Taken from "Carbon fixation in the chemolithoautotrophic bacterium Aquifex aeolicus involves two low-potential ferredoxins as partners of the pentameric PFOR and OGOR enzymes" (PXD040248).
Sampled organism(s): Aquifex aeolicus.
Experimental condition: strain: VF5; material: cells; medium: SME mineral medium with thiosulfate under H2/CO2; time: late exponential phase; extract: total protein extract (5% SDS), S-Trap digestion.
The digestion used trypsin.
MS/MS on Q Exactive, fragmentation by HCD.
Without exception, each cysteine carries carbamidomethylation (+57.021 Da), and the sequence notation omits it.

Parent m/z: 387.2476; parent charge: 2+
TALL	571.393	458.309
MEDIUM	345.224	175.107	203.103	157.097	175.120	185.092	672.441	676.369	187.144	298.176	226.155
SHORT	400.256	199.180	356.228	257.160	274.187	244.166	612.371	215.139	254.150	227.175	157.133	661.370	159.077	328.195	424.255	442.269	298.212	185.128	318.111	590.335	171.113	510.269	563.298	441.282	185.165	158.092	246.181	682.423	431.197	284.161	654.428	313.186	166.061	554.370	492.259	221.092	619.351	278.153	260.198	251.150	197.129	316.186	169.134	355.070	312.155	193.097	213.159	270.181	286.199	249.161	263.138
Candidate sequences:
1) TTILAVR: very strong, 99%
Elemental formula: C34H64N10O10
Theoretical neutral mass: 772.4807 Da
Precursor error: -0.1 ppm
Bond coverage: 6 of 6
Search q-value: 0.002
Organism: Aquifex aeolicus
Measured neutral mass: 772.481 Da
Order taken from the database: none
Fragment annotation: [(571.39, "y5"), (458.31, "y4"), (345.22, "y3"), (175.11, "a2"), (203.10, "b2"), (175.12, "y1"), (185.09, "b2-H2O"), (672.44, "y6"), (187.14, "internal TI-CO"), (298.18, "b3-H2O"), (199.18, "internal IL-CO"), (257.16, "y2-NH3"), (274.19, "y2"), (215.14, "internal TI"), (227.18, "internal IL"), (157.13, "internal LA-CO"), (328.20, "y3-NH3"), (298.21, "internal ILA"), (185.13, "internal LA"), (171.11, "internal AV"), (441.28, "y4-NH3"), (158.09, "y1-NH3"), (654.43, "y6-H2O"), (554.37, "y5-NH3"), (197.13, "internal TI-H2O"), (316.19, "b3"), (286.20, "y5(2+)")]